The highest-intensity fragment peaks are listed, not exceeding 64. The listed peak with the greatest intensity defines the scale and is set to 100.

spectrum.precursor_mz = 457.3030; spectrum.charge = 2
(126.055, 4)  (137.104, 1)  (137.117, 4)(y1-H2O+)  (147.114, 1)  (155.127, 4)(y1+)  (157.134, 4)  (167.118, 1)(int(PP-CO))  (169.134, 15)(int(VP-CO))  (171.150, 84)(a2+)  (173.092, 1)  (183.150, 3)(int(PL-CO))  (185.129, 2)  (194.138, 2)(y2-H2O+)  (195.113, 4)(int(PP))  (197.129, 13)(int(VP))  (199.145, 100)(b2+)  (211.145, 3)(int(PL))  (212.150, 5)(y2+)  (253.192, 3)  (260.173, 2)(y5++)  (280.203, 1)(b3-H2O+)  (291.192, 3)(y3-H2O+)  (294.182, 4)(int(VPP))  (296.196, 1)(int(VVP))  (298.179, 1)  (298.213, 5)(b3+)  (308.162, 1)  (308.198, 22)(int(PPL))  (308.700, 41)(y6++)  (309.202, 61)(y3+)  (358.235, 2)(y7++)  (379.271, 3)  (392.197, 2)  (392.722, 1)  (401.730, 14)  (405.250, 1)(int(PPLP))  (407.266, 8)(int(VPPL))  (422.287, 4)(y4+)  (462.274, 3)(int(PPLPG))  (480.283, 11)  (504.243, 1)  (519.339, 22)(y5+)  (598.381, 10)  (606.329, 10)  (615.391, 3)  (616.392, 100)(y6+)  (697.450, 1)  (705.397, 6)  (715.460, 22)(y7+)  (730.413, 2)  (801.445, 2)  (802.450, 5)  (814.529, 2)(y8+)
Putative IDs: {"VVVPPLPGK[+8.0142]": 0.99}
Modified residues: a heavy SILAC label on K9; Molecular formula: C38[13C]6H76N8[15N]2O10; Precursor mass error: +2.9 ppm; Protein: Sorting nexin-3 (SNX3, O60493); Taxon: Homo sapiens; Order taken from the database: none

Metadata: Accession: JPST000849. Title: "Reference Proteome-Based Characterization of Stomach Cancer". Origin (species): Homo sapiens. Sample conditions: strain: MKN-74; material: cells; health: stomach cancer; fraction: fraction 7. Proteolysis: trypsin. Acquired on Q Exactive with HCD.